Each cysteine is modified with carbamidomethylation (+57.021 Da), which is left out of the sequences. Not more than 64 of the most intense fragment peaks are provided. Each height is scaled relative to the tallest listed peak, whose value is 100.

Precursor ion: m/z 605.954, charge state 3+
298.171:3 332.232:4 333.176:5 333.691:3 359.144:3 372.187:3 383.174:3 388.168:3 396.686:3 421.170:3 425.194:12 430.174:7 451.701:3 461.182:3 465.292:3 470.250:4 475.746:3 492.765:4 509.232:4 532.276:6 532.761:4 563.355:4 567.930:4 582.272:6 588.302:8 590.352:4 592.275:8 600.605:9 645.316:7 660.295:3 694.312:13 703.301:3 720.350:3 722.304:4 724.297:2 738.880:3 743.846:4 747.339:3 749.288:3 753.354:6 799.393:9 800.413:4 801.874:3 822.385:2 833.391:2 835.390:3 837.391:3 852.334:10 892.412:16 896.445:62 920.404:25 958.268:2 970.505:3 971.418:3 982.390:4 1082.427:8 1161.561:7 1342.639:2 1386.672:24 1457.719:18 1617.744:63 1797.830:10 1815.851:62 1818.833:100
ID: (+26)-ATCAPQHGAPGPGPADASK
Probability: 0.75
Other possibilities: something else 0.25
Labelled peaks:
588.302	y6
645.316	y7
799.393	y9
896.445	y10
1161.561	y13
1386.672	y15
1457.719	y16
1617.744	y17
359.144	b3
430.174	b4
425.194	b8^2
920.404	b9
509.232	b10^2
720.350	y16-H2O^2
388.168	b7-NH3^2
451.701	b9-H2O^2
747.339	b16-H2O^2
892.412	a9
1815.851	parent

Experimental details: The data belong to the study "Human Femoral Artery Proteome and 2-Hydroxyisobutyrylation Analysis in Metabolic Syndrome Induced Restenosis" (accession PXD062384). Sampled organism(s): Homo sapiens. Proteins were subjected to digestion with trypsin. Analysis was carried out on timsTOF Pro. Fragment m/z values are singly charged equivalents where a charge could be assigned, and as recorded otherwise.